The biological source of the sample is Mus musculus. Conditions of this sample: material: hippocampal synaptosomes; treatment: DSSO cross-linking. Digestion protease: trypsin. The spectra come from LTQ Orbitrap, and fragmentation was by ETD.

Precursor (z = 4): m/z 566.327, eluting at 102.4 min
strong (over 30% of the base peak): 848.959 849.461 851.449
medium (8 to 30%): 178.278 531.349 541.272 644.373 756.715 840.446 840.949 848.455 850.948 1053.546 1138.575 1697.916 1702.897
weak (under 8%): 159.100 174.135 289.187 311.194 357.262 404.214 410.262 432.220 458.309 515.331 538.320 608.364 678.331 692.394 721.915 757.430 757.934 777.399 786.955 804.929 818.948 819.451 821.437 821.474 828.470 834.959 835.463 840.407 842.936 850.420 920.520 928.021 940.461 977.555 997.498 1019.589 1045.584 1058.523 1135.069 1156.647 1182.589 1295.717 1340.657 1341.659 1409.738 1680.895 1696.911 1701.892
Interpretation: RHVQGPGPVLSLPSAAAAPPLAR, fairly high, 90%
Modifications: none; Molecular formula: C101H168N32O27; Calculated mass: 2261.2757 Da; Bonds covered: 9 of 22; Source protein: Phosphatidylinositol 3,4,5-trisphosphate 3-phosphatase and dual-specificity protein phosphatase PTEN (Pten, A0A024QYR9); Neutral mass: 2261.279 Da
Peak labels: 159.100 = z1; 174.135 = c1; 311.194 = c2; 410.262 = c3; 538.320 = c4; 608.364 = z6; 692.394 = c6; 721.915 = c14++; 757.430 = c15++; 757.934 = c15++ 13C; 821.474 = z9; 828.470 = c17++; 1045.584 = z22++